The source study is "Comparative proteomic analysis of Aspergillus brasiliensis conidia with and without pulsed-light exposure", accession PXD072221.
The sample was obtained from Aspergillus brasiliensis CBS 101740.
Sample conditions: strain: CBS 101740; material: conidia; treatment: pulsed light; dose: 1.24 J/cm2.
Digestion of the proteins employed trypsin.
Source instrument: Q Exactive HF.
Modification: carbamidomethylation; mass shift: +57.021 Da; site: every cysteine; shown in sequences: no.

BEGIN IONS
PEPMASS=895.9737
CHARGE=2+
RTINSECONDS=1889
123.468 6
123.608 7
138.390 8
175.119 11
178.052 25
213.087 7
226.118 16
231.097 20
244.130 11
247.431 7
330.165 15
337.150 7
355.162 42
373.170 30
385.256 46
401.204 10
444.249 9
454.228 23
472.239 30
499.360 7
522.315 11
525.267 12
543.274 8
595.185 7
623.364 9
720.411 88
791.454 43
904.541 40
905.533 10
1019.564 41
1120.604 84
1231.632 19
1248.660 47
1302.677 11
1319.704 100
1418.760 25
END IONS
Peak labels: 175.119 is y1 +R; 385.256 is y3 +PI; 522.315 is y4 +H; 623.364 is y5 +T; 720.411 is y6 +P; 791.454 is y7 +A; 904.541 is y8 +L; 1019.564 is y9 +D; 1120.604 is y10 +T; 1248.660 is y11 +Q; 1319.704 is y12 +A; 1418.760 is y13 +V; 244.130 is b3 +AAT; 373.170 is b4 +E; 472.239 is b5 +V; 543.274 is b6 +A; 1231.632 is y11-NH3; 1302.677 is y12-NH3; 226.118 is b3-H2O; 355.162 is b4-H2O; 454.228 is b5-H2O; 525.267 is b6-H2O; 213.087 is TE-H2O internal; 231.097 is TE internal; 330.165 is TEV internal; 401.204 is ATEV internal
Candidate peptides:
- AATEVAQTDLAPTHPIR (0.99)
Elemental formula: C77H127N23O26 | Theoretical neutral mass: 1789.9323 Da | Error: +0.3 ppm | Matched intensity: 90%